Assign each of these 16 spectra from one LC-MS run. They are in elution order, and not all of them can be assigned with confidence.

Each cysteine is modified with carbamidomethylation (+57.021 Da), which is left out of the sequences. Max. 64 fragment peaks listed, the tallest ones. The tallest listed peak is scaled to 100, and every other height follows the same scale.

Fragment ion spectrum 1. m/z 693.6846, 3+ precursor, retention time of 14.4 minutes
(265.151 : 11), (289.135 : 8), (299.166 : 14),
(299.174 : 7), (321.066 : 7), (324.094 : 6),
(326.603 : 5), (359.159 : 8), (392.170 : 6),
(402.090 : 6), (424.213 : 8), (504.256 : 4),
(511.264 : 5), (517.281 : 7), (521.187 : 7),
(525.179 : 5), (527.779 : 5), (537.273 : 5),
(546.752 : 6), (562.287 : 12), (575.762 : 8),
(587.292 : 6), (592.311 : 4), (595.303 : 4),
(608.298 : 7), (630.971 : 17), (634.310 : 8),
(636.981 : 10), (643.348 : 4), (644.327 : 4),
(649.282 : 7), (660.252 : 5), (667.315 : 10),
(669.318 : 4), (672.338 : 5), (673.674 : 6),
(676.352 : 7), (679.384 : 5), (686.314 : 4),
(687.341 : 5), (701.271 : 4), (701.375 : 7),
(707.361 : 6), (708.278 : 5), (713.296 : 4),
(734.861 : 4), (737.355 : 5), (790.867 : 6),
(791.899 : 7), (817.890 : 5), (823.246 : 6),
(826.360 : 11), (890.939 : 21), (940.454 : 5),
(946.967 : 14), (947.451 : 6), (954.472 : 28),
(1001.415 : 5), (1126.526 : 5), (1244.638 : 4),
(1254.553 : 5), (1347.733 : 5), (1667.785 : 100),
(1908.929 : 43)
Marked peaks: y3 = 424.213 | y5 = 667.315 | y14++ = 790.867 | y15 = 1667.785 | y16++ = 890.939 | y17 = 1908.929 | y17+++ = 636.981 | b3 = 299.174 | y5-H2O = 649.282
Assignment: AVQLSGGSIEKENVQDNYK
Confidence: highly likely, 90%
Close rivals: none

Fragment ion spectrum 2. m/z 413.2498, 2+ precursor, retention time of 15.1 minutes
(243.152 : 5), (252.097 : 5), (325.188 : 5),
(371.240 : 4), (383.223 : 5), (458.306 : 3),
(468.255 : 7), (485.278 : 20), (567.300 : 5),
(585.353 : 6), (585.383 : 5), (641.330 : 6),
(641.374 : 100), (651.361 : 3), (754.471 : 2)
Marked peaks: y3 = 371.240 | y4 = 485.278 | y6 = 641.374 | y7 = 754.471 | y4-NH3 = 468.255
Assignment: AIGVNVPR
Confidence: almost certain, 99%
Close rivals: none

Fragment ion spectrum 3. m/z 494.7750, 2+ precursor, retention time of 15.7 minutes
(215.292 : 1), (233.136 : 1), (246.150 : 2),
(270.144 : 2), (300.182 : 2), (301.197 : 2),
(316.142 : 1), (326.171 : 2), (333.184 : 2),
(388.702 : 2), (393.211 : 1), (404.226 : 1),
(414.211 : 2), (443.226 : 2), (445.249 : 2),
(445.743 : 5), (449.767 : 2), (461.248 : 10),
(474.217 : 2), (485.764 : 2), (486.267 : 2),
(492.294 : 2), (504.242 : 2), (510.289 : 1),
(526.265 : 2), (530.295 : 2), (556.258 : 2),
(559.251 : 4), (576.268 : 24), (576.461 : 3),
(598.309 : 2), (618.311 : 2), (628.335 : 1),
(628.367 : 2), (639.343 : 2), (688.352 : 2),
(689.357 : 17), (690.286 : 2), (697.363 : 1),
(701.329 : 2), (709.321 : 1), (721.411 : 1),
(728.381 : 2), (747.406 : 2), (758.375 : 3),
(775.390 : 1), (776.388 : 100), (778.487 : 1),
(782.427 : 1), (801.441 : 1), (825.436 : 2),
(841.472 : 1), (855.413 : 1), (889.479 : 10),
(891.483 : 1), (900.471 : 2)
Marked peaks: y3 = 333.184 | y4 = 404.226 | y5 = 461.248 | y6 = 576.268 | y7 = 689.357 | y8 = 776.388 | y8++ = 388.702 | y9 = 889.479 | y9++ = 445.249 | y6-NH3 = 559.251 | y8-H2O = 758.375 | b5-H2O = 510.289 | parent-H2O++ = 485.764 | parent-NH3++ = 486.267
Assignment: VLSLDGASAR
Confidence: almost certain, 99%
Close rivals: none

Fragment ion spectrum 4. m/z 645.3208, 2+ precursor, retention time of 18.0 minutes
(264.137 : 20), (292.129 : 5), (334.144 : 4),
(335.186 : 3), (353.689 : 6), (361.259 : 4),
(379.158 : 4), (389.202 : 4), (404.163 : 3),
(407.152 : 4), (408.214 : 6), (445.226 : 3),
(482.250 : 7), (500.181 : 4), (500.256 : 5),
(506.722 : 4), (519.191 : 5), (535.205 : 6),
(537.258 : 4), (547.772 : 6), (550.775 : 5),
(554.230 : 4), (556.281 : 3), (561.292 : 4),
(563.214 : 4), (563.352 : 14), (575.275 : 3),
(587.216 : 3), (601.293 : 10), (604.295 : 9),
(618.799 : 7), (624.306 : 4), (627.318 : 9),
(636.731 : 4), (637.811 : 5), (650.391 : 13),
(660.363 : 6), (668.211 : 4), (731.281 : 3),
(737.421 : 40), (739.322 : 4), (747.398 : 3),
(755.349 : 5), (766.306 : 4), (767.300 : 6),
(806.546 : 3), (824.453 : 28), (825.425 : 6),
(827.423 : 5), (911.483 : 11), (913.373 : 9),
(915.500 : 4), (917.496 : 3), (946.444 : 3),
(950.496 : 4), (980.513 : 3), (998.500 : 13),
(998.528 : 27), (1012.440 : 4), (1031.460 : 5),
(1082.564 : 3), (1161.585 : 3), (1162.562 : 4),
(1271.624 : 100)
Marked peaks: y5 = 563.352 | y6 = 650.391 | y7 = 737.421 | y8 = 824.453 | y9 = 911.483 | y10 = 998.528 | y11 = 1161.585 | b2 = 292.129 | b3 = 379.158 | y10-H2O = 980.513 | b5-H2O = 535.205 | b8-H2O = 766.306 | b9-H2O = 913.373 | b10-H2O = 1012.440 | a2 = 264.137
Assignment: QYSSSSSGFVIK
Confidence: almost certain, 99%
Close rivals: none

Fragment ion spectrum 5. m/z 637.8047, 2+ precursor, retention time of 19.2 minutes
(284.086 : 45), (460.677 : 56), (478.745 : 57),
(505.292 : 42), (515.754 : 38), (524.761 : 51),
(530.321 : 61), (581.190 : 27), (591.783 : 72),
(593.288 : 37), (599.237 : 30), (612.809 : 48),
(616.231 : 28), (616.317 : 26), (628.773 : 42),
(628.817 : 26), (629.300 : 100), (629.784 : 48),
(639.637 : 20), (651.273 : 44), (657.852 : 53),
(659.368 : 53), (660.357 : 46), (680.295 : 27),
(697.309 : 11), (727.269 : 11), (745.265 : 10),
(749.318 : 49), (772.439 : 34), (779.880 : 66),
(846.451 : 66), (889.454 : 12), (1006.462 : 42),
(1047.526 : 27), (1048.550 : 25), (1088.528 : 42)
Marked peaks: y5 = 530.321 | y6 = 659.368 | y9 = 1088.528 | b5 = 616.231 | b6 = 745.265 | y8-NH3++ = 478.745 | b3-H2O = 284.086 | b6-H2O = 727.269
Assignment: EGDQWEGNVLK
Confidence: highly likely, 90%
Close rivals: none

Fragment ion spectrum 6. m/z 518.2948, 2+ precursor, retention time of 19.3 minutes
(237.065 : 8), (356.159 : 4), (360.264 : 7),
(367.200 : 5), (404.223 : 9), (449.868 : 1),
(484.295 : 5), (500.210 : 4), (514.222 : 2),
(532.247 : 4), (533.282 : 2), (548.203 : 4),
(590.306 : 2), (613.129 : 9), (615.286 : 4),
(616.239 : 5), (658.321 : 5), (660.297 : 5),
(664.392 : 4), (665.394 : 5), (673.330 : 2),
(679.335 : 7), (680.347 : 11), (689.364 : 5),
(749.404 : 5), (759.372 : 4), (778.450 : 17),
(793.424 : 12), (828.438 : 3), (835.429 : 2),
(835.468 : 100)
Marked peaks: y6 = 664.392 | y7 = 778.450 | y8 = 835.468 | b7-NH3 = 660.297 | b8-NH3 = 759.372
Assignment: TVGNYAAVLK
Confidence: highly likely, 90%
Close rivals: none

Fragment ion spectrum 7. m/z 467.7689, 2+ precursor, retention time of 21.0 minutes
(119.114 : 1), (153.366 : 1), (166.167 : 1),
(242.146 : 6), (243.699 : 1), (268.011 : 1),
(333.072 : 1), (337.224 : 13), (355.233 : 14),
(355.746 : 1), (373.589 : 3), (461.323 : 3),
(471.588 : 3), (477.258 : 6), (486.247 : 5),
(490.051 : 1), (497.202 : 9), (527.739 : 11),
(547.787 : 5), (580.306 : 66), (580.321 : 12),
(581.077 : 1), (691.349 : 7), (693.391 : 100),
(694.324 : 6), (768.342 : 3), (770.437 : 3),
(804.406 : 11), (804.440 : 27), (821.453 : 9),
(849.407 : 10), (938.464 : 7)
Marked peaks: y4 = 580.306 | y5 = 693.391 | y6 = 821.453 | b2 = 242.146 | b3 = 355.233 | b3-H2O = 337.224
Assignment: IQILYER
Confidence: more likely than not, 70%
Close rivals: something unlisted [less likely, 30%]

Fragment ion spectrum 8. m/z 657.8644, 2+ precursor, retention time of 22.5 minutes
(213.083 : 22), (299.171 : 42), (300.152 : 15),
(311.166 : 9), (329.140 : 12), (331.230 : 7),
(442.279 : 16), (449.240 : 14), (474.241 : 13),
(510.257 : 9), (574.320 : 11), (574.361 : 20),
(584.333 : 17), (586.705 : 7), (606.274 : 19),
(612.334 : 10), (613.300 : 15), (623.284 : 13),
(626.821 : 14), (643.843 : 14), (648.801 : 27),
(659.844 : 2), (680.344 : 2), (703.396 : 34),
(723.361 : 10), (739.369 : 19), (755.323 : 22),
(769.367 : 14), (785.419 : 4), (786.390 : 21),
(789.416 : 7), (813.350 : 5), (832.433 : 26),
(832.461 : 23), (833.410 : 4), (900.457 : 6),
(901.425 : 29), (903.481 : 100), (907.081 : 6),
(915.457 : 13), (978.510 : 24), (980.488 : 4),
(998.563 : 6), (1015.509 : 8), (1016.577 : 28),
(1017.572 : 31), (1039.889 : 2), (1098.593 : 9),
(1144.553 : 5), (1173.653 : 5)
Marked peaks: y6 = 574.361 | y7 = 703.396 | y8 = 832.433 | y9 = 903.481 | y10 = 1016.577 | b4 = 299.171 | b7 = 612.334 | y10-H2O = 998.563 | y11-NH3 = 1098.593 | b8-H2O = 723.361 | y10 13C = 1017.572
Assignment: AAGVLAEEGGLTVK
Confidence: highly likely, 90%
Close rivals: none

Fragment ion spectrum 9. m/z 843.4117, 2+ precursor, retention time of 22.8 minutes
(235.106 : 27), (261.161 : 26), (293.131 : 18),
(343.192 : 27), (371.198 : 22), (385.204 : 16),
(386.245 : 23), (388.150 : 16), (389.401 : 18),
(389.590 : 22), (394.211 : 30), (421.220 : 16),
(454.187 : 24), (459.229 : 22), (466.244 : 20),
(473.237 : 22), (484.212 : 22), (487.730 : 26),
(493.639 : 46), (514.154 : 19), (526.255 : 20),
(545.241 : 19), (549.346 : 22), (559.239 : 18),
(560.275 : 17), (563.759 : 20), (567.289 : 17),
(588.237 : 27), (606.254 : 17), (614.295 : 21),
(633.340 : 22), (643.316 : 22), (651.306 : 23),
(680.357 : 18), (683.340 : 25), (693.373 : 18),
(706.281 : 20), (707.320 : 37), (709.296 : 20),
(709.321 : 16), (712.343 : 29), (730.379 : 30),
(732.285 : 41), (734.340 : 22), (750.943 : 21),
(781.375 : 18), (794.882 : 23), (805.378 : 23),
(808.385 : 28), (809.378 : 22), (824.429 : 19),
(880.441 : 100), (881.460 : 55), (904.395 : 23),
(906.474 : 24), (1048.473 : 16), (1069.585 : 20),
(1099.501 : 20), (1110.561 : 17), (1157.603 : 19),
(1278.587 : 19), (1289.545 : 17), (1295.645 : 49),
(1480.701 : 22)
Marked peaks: y8 = 880.441 | y10 = 1110.561 | y12 = 1295.645 | y13++ = 712.343 | b6 = 707.320 | y12-NH3 = 1278.587
Assignment: VYQGQMVGPTTFETK
Confidence: highly likely, 90%
Close rivals: none

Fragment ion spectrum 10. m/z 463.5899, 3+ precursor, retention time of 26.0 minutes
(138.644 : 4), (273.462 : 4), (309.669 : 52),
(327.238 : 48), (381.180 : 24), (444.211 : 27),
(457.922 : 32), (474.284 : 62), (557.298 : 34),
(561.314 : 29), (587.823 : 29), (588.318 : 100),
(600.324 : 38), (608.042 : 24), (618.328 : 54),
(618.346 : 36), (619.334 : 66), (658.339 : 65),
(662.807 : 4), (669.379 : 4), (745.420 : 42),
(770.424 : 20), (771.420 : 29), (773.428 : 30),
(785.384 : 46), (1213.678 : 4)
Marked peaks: y3 = 474.284 | y4 = 561.314 | y5 = 618.328 | y5++ = 309.669 | y10++ = 587.823 | b6 = 658.339 | b7 = 771.420 | y5-H2O = 600.324 | y7-H2O = 770.424 | parent-NH3+++ = 457.922 | int KEEG = 444.211
Assignment: TIKEEGIGSLWR
Confidence: highly likely, 90%
Close rivals: none

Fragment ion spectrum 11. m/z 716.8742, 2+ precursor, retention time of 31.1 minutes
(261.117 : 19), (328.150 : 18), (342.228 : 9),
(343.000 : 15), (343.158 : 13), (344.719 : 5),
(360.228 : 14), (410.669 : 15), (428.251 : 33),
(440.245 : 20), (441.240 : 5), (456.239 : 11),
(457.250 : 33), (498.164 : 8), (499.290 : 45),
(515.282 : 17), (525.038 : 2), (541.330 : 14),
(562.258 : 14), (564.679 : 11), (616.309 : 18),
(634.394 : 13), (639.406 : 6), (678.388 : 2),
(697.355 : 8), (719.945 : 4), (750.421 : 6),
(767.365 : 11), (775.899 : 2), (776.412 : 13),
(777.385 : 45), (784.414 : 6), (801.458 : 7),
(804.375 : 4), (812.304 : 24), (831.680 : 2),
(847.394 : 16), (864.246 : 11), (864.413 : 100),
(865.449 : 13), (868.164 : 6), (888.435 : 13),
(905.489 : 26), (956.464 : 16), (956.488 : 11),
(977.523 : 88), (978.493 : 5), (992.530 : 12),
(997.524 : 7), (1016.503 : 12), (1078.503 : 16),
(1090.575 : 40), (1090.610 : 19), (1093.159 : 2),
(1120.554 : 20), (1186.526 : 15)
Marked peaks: y4 = 499.290 | y6 = 777.385 | y7 = 864.413 | y9 = 1090.575 | b4 = 343.158 | b5 = 456.239 | y7-NH3 = 847.394
Assignment: DAGVILSYDPNLR
Confidence: highly likely, 90%
Close rivals: none

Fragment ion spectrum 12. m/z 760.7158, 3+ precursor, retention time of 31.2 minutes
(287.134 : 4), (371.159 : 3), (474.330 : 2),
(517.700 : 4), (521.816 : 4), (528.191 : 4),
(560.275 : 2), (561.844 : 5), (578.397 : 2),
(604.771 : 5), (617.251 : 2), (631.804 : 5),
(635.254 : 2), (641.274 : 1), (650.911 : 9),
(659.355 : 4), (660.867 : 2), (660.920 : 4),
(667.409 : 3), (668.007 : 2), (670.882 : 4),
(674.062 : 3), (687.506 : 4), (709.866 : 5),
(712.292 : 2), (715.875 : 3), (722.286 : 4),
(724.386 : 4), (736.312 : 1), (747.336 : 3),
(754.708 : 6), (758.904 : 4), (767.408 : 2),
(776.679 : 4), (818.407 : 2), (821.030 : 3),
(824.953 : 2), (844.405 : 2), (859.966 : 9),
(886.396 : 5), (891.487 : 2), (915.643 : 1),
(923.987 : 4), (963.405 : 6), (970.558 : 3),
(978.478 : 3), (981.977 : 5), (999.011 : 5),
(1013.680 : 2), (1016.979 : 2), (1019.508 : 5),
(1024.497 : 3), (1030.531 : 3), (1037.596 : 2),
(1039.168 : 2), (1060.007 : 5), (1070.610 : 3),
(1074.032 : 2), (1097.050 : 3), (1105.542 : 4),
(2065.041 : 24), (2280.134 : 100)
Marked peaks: y4 = 474.330 | y9 = 1019.508 | y12++ = 659.355 | y14++ = 767.408 | y17++ = 923.987 | y19 = 2065.041 | y20++ = 1097.050 | b3 = 287.134 | b7 = 747.336 | b9 = 963.405 | b19++ = 1016.979 | y14-NH3++ = 758.904 | y19-NH3++ = 1024.497 | parent-H2O+++ = 754.708 | parent = 2280.134
Assignment: SQAM[Oxidation]EAISEGKLEEASELLTK
Confidence: highly likely, 90%
Close rivals: none

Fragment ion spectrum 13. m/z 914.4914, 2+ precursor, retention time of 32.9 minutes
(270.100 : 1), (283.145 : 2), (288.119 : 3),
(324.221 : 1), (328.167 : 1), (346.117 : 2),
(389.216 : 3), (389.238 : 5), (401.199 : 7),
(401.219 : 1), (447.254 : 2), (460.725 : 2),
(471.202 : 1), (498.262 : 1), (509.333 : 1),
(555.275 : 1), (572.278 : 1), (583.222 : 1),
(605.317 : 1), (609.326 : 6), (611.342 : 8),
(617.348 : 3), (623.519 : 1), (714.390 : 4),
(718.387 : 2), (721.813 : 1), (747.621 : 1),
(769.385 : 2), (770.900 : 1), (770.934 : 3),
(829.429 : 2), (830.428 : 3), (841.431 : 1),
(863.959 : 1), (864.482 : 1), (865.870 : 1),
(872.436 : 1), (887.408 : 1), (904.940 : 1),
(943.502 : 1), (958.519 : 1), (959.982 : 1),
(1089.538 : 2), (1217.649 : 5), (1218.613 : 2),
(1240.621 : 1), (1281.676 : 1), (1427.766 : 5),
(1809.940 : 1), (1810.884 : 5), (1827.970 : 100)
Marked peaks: y3 = 389.238 | y5 = 617.348 | y7 = 829.429 | y10 = 1217.649 | y10++ = 609.326 | y12 = 1427.766 | y12++ = 714.390 | y13++ = 770.934 | y15++ = 863.959 | b3 = 288.119 | b4 = 401.199 | b5 = 498.262 | b6 = 611.342 | b15++ = 841.431 | parent = 1827.970 | int PYK = 389.216
Assignment: TGEIPIPYKPDIDLEK
Confidence: almost certain, 99%
Close rivals: none

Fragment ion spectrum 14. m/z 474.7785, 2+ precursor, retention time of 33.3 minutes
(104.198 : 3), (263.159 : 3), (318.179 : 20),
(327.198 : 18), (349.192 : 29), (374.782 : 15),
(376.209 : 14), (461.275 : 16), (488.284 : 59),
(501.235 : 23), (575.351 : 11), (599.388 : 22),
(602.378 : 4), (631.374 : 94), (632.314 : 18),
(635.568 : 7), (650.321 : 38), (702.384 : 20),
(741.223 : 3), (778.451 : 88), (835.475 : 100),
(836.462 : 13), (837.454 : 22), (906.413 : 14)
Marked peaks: y5 = 461.275 | y7 = 631.374 | y8 = 778.451 | y9 = 835.475 | b3 = 318.179 | b5 = 488.284
Assignment: LGFGLLGSGK
Confidence: highly likely, 90%
Close rivals: none

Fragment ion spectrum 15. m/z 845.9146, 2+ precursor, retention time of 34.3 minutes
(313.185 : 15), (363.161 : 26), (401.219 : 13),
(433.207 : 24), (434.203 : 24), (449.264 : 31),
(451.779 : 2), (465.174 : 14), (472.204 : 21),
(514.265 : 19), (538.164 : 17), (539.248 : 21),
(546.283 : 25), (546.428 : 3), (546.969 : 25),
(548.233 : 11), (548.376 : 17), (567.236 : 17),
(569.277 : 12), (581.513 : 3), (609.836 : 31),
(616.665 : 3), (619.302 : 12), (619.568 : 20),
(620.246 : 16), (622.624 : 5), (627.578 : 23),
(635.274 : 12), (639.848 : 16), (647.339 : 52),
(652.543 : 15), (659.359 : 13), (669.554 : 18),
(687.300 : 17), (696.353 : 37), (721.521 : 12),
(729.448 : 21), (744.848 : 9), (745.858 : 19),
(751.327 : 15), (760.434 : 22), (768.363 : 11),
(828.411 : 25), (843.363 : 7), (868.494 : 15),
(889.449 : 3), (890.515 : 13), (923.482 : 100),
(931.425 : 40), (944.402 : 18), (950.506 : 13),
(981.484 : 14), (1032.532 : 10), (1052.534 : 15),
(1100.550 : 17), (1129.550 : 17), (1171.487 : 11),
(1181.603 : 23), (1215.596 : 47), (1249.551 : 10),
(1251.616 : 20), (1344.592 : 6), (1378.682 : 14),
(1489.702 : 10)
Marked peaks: y3 = 433.207 | y4 = 546.283 | y5 = 647.339 | y6 = 760.434 | y7 = 923.482 | y8 = 1052.534 | y9 = 1215.596 | y10 = 1378.682 | b3 = 313.185 | b6 = 768.363 | b7 = 931.425 | y11-NH3 = 1489.702 | y11-H2O++ = 744.848 | b6-NH3 = 751.327
Assignment: LAQYYEYLTLEER
Confidence: almost certain, 99%
Close rivals: none

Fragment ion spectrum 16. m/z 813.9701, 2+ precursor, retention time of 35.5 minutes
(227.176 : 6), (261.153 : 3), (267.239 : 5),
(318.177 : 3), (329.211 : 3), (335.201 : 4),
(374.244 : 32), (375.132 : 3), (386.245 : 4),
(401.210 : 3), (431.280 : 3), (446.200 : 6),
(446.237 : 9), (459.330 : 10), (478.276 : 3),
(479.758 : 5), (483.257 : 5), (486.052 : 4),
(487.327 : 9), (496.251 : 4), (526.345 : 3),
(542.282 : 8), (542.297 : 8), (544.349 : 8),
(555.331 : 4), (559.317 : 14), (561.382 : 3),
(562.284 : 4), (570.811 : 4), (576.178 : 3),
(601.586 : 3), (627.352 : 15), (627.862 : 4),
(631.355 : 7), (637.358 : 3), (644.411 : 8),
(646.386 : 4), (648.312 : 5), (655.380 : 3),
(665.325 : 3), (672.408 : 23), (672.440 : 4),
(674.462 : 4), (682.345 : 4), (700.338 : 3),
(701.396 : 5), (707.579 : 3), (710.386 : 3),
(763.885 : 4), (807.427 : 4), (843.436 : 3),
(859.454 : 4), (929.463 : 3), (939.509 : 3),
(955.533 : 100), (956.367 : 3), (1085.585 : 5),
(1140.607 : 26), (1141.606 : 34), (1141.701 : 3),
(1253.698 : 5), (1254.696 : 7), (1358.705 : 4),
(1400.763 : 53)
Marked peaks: y6 = 631.355 | y9 = 955.533 | y9++ = 478.276 | y10++ = 542.297 | y11 = 1140.607 | y11++ = 570.811 | y12 = 1253.698 | y12++ = 627.352 | y13 = 1400.763 | b2 = 227.176 | b3 = 374.244 | b4 = 487.327 | b5 = 544.349 | b6 = 672.408 | b5-H2O = 526.345 | b6-NH3 = 655.380 | a4 = 459.330 | a6 = 644.411 | int FIGQ = 446.237 | int PINSA = 483.257 | y11 13C = 1141.606 | y12 13C = 1254.696
Assignment: IIFIGQPINSAVAQR
Confidence: highly likely, 90%
Close rivals: none

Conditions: In terms of species, the sample is from Nicotiana benthamiana. Protease used: trypsin.